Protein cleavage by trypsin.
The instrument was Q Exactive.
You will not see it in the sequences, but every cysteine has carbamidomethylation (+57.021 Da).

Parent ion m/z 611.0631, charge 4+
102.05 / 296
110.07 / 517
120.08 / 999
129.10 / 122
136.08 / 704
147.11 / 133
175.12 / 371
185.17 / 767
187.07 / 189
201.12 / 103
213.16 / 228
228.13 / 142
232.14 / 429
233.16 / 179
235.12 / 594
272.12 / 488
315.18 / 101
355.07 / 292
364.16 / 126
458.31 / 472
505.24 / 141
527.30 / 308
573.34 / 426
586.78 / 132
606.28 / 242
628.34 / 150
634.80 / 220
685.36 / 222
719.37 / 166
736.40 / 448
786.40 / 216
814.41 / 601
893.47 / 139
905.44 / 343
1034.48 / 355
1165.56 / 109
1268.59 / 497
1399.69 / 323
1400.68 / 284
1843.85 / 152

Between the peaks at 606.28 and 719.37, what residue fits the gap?
The spacing of 113.09 matches leucine or isoleucine (L/I), whose residue mass is 113.08.

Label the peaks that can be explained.
m/z 175.12: y1
m/z 232.14: y2
m/z 505.24: y5
m/z 606.28: y6
m/z 719.37: y7
m/z 905.44: y8
m/z 1034.48: y9
m/z 1268.59: y11
m/z 634.80: y11++
m/z 527.30: b5
m/z 628.34: b6
m/z 685.36: b7
m/z 814.41: b8
m/z 786.40: a8
m/z 187.07: int GE
m/z 235.12: int PH
m/z 364.16: int PHE
m/z 102.05: E immonium
m/z 110.07: H immonium
m/z 120.08: F immonium

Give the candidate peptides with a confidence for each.
RAGLETGEVFIPHEWLTASDGR 99%

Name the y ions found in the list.
y1, y2, y5, y6, y7, y8, y9 and y11.